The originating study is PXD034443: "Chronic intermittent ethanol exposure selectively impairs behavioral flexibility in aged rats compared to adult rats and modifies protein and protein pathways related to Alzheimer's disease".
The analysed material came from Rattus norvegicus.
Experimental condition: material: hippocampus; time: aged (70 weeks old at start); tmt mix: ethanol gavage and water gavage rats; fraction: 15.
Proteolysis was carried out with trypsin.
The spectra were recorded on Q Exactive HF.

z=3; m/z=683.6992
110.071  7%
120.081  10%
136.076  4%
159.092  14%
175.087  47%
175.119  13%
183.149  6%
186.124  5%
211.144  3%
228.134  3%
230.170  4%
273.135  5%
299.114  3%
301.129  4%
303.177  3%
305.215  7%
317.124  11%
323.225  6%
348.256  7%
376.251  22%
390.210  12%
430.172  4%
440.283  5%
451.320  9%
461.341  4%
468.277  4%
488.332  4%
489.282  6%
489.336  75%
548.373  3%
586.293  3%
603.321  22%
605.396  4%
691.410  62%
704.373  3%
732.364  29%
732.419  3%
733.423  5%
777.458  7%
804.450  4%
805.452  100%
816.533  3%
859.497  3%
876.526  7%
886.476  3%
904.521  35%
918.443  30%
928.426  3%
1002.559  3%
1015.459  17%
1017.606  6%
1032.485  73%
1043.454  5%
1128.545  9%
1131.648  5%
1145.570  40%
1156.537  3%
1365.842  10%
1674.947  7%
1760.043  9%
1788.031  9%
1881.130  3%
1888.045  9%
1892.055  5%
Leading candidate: [TMTpro]-AIW[Oxidation]NVINWENVSQR (confidence 90%)
Mods: a TMTpro tag on the N-terminus and oxidation on W3
Elemental formula: C86[13C]7H142N24[15N]2O26
Calculated mass: 2048.0764 Da
Mass error: -0.3 ppm
Explained intensity: 75%
Cleavages seen: 13 of 13
From protein: Superoxide dismutase [Mn], mitochondrial (Sod2, P07895)
Precursor neutral mass: 2048.076 Da
Peak assignments: 805.452 b4, 489.336 b2, 1032.485 y8, 691.410 b3, 1145.570 y9, 904.521 b5, 918.443 y7, 732.364 y6, 603.321 y5, 376.251 b1, 1015.459 y8-NH3, 159.092 immonium W, 175.119 y1, 390.210 y3, 317.124 int(W[Oxidation]N), 1128.545 y9-NH3, 777.458 a4, 305.215 whole tag, 348.256 a1, 876.526 a5, 489.282 y4, 1017.606 b6, 1131.648 b7, 273.135 int(NW-CO), 301.129 int(NW), 461.341 a2, 430.172 int(NWE), 228.134 int(IN), 303.177 y2, 586.293 y5-NH3